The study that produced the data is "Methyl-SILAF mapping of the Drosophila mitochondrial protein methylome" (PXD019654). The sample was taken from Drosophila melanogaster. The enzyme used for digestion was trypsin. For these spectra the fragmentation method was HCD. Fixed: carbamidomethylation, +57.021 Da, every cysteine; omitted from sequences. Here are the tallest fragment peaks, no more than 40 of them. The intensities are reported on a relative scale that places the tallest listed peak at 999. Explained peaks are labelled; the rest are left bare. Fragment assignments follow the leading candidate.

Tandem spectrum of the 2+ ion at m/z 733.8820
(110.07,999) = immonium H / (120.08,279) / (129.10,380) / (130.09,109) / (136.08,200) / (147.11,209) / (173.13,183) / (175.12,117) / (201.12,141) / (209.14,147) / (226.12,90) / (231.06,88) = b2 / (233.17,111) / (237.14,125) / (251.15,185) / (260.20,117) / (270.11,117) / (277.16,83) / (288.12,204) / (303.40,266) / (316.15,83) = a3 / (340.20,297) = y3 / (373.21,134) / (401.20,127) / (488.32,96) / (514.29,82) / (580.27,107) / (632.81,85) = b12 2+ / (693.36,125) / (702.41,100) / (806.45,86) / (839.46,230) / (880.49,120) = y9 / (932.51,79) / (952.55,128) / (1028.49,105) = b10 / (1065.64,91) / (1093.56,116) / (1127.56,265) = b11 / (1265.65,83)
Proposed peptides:
1) DDLDKAADLAVHLA | leaning